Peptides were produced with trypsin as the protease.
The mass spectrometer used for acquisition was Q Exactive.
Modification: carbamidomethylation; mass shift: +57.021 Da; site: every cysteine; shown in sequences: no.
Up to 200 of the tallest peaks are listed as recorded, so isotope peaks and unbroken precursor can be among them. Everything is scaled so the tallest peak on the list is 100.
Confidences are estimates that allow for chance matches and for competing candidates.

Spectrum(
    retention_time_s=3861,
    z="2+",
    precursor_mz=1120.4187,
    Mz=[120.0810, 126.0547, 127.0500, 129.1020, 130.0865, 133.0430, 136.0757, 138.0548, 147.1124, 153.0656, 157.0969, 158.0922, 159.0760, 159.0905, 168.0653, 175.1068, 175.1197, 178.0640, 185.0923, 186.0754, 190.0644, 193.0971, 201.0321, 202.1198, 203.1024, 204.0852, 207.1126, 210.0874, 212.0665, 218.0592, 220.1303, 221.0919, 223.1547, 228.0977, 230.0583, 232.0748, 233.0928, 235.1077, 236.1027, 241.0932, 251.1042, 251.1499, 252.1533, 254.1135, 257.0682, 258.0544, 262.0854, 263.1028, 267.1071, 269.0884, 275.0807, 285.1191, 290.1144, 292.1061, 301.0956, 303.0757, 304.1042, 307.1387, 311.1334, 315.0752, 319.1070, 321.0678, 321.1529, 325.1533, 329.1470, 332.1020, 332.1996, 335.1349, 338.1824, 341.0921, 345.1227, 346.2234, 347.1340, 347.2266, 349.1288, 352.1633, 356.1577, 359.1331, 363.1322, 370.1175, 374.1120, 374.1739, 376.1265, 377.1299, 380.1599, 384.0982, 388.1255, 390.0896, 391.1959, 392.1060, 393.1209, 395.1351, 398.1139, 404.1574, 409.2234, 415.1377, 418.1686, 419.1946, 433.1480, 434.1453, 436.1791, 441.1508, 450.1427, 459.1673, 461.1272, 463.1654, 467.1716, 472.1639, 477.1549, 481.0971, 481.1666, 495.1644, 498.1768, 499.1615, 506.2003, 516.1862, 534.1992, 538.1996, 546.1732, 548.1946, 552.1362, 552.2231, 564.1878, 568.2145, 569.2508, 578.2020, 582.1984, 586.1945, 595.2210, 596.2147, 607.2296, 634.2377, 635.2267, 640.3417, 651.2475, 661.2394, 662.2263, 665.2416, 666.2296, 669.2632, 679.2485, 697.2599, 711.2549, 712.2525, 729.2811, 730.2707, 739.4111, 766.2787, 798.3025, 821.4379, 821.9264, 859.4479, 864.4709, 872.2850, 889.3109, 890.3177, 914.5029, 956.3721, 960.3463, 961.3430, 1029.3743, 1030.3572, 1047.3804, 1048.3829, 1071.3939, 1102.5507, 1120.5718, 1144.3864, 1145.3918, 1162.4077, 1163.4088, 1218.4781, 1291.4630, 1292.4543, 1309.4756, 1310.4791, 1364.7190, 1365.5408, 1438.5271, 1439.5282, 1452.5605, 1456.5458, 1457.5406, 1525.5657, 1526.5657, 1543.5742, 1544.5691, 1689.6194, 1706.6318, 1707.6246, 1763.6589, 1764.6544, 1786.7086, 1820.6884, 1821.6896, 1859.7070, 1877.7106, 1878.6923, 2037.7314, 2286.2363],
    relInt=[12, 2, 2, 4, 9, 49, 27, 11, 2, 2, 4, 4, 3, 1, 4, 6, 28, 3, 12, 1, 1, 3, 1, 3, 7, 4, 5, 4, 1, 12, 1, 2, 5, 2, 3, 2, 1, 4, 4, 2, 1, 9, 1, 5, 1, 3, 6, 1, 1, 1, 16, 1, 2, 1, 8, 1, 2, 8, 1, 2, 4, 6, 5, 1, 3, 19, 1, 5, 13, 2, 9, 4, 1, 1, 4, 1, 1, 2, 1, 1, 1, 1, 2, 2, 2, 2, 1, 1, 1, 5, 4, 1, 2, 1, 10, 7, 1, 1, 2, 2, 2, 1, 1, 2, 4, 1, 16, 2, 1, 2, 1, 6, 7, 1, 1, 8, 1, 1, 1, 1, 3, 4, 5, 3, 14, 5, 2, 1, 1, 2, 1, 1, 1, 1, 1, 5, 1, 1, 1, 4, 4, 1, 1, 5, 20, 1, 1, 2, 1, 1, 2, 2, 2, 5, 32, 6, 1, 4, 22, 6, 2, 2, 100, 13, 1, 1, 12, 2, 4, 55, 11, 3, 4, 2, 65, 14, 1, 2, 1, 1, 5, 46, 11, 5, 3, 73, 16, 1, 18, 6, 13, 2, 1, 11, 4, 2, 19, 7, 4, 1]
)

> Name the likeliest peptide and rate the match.
  TTCGGGYSFFDSACCCAYR, confident, 99%

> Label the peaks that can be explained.
Imm-F at 120.0810 | Imm-C(cam) at 133.0430 | Imm-Y at 136.0757 | y1-NH3 at 158.0922 | internal-SA at 159.0760 | a2 at 175.1068 | y1 at 175.1197 | b2-H2O at 185.0923 | internal-CG-CO at 190.0644 | internal-GY-CO at 193.0971 | b2 at 203.1024 | internal-SF-CO at 207.1126 | internal-CG at 218.0592 | internal-GY at 221.0919 | internal-AC at 232.0748 | internal-YS-H2O at 233.0928 | internal-SF at 235.1077 | internal-YS at 251.1042 | internal-TC at 262.0854 | internal-FD at 263.1028 | internal-CGG at 275.0807 | internal-TCG-H2O at 301.0956 | internal-TCG at 319.1070 | internal-CC at 321.0678 | y2-NH3 at 321.1529 | internal-CGGG at 332.1020 | a3 at 335.1349 | y2 at 338.1824 | b3-H2O at 345.1227 | b3 at 363.1322 | internal-TCGG at 376.1265 | internal-ACC at 392.1060 | internal-CAY at 395.1351 | y3 at 409.2234 | b5-H2O at 459.1673 | internal-CCC at 481.0971 | a6 at 506.2003 | b6-H2O at 516.1862 | b6 at 534.1992 | internal-ACCC at 552.1362 | y4-NH3 at 552.2231 | y4 at 569.2508 | a7 at 669.2632 | b7-H2O at 679.2485 | b7 at 697.2599 | y5-NH3 at 712.2525 | y5 at 729.2811 | b8-H2O at 766.2787 | y6-NH3 at 872.2850 | y6 at 889.3109 | y6 iso1 at 890.3177 | y7 at 960.3463 | y7 iso1 at 961.3430 | y8-H2O at 1029.3743 | y8-NH3 at 1030.3572 | y8 at 1047.3804 | y8 iso1 at 1048.3829 | y9-H2O at 1144.3864 | y9 at 1162.4077 | y9 iso1 at 1163.4088 | y10-H2O at 1291.4630 | y10 at 1309.4756 | y10 iso1 at 1310.4791 | y11-H2O at 1438.5271 | y11-H2O iso1 at 1439.5282 | y11 at 1456.5458 | y11 iso1 at 1457.5406 | y12-H2O at 1525.5657 | y12-H2O iso1 at 1526.5657 | y12 at 1543.5742 | y12 iso1 at 1544.5691 | y13-NH3 at 1689.6194 | y13 at 1706.6318 | y13 iso1 at 1707.6246 | y14 at 1763.6589 | y14 iso1 at 1764.6544 | y15 at 1820.6884 | y15 iso1 at 1821.6896 | y16-H2O at 1859.7070 | y16 at 1877.7106 | y17 at 2037.7314

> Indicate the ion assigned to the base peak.
m/z 1047.3804, ion y8, the last 8 residues (SACCCAYR), charge 1+.

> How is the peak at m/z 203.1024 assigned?
m/z 203.1024 is b2: the first 2 residues (TT), charge 1+.